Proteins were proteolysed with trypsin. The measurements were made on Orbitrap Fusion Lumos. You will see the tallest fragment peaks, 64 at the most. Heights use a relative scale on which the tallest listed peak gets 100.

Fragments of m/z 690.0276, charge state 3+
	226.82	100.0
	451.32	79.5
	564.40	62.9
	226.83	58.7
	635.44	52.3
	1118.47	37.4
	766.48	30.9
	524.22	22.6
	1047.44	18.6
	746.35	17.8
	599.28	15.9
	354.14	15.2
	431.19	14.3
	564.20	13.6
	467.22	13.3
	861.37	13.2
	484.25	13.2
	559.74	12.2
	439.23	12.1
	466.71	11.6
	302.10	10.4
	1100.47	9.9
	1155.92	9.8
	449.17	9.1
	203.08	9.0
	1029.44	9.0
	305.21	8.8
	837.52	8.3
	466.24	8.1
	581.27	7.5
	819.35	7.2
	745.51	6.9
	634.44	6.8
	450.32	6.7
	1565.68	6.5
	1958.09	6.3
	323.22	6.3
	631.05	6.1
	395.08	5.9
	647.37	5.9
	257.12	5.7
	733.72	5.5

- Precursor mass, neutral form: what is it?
  From (m/z − 1.00728) × 3 we get 2067.061 Da.

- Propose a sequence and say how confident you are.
  * QQNIDFDADALAMALK[TMTpro] [0.99]

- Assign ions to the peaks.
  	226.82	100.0 unknown
	451.32	79.5 y1
	564.40	62.9 y2
	226.83	58.7 unknown
	635.44	52.3 y3
	1118.47	37.4 b10
	766.48	30.9 y4
	524.22	22.6 unknown
	1047.44	18.6 b9
	746.35	17.8 b6
	599.28	15.9 b5
	354.14	15.2 b3-NH3
	431.19	14.3 unknown
	564.20	13.6 unknown
	467.22	13.3 b4-NH3
	861.37	13.2 b7
	484.25	13.2 b4
	559.74	12.2 unknown
	439.23	12.1 unknown
	466.71	11.6 unknown
	302.10	10.4 int(DAD)
	1100.47	9.9 b10-H2O
	1155.92	9.8 unknown
	449.17	9.1 int(DFDA)
	203.08	9.0 int(AM)
	1029.44	9.0 unknown
	305.21	8.8 tag ion
	837.52	8.3 y5
	466.24	8.1 b4-H2O
	581.27	7.5 b5-H2O
	819.35	7.2 unknown
	745.51	6.9 unknown
	634.44	6.8 unknown
	450.32	6.7 unknown
	1565.68	6.5 unknown
	1958.09	6.3 unknown
	323.22	6.3 unknown
	631.05	6.1 unknown
	395.08	5.9 unknown
	647.37	5.9 unknown
	257.12	5.7 b2
	733.72	5.5 unknown

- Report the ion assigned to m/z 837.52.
  m/z 837.52, ion y5, the last 5 residues (AMALK), charge 1+.